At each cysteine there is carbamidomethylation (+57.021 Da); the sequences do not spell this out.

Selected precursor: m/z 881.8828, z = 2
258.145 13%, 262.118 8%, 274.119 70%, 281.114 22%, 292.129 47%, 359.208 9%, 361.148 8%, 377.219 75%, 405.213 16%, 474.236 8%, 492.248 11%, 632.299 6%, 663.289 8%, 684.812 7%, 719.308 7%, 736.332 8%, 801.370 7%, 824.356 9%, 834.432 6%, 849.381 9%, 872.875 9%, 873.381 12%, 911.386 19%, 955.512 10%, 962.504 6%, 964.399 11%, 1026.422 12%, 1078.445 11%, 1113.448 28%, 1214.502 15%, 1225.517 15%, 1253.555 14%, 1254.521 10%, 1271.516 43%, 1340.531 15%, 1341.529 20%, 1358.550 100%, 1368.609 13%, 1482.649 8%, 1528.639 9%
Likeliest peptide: FSGISGTSDSKWDNFD
Posterior probability: 99%
Other possibilities: none found
Modified residues: none
Monoisotopic mass: 1761.7482 Da
Error: +1.6 ppm
Bonds covered: 11 of 15
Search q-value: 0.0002
Organism: Myxococcus xanthus
Termini: one end was not made by the enzyme
Interpreted peaks:
281.114 y2
824.356 y6
911.386 y7
1026.422 y8
1113.448 y9
1214.502 y10
1271.516 y11
1358.550 y12
736.332 y13^2
1528.639 y14
292.129 b3
405.213 b4
492.248 b5
1368.609 b13
684.812 b13^2
1482.649 b14
1340.531 y12-H2O
1341.529 y12-NH3
274.119 b3-H2O
474.236 b5-H2O
632.299 b7-H2O
377.219 a4
872.875 precursor-H2O^2
873.381 precursor-NH3^2
258.145 internal SGI
262.118 internal NF

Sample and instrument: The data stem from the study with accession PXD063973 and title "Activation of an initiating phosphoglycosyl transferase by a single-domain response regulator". Biological source: Myxococcus xanthus DK 1622. Conditions of this sample: strain: DK1622 background; material: cells. The protein sample was treated with trypsin for digestion. The fragmentation method was HCD, and the measurements were made on Orbitrap Exploris 480.